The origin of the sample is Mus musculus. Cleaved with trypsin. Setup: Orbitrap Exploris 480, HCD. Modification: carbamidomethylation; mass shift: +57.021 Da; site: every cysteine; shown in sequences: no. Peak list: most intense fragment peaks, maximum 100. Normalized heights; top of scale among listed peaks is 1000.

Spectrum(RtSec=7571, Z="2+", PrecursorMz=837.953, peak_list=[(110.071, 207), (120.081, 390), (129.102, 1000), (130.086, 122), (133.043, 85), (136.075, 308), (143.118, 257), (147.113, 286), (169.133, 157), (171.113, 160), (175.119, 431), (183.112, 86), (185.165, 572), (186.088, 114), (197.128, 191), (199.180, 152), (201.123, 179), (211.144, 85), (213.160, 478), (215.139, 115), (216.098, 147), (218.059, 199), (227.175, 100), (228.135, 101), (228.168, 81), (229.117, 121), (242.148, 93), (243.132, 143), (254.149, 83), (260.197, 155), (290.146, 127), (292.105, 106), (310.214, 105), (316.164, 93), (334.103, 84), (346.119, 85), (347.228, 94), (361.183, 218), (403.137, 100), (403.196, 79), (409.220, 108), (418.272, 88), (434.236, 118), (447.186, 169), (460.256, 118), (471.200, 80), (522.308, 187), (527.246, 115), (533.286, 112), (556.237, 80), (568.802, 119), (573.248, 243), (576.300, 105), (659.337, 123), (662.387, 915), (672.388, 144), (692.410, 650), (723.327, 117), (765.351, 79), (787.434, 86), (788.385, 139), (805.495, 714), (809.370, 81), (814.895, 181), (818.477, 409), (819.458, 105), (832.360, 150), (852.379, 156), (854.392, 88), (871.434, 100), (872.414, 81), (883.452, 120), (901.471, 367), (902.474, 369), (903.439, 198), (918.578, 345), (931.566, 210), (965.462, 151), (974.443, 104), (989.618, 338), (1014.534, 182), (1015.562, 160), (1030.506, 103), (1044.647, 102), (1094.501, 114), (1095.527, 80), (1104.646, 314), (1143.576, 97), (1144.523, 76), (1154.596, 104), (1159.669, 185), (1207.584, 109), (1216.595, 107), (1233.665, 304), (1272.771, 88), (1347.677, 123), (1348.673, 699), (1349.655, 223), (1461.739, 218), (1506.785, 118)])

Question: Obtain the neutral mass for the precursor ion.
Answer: With 1.00728 as the proton mass, (m/z − 1.00728) × 2 = 1673.891 Da.

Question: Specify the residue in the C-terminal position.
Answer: Lysine (K)

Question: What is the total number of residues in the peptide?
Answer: 16 residues.

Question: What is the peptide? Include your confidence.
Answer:
* GCGQLDLLGVPFASLK (prob. 0.90)

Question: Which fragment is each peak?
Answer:
120.08,F immonium
129.10,y1-H2O
130.09,y1-NH3
133.04,C(cam) immonium
147.11,y1
218.06,b2
254.15,internal GVP
260.20,y2
316.16,internal PFA
346.12,internal CGQ
347.23,y3
403.14,b4
403.20,internal PFAS
662.39,y6
818.48,y8
931.57,y9
1044.65,y10
1159.67,y11

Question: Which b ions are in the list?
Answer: b2 and b4.

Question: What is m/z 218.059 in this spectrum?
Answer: At m/z 218.059: b2, corresponding to the first 2 residues (GC), charge 1+.

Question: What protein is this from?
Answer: Chromosome transmission fidelity protein 18 homolog (Chtf18, Q8BIW9), residues 208 to 223.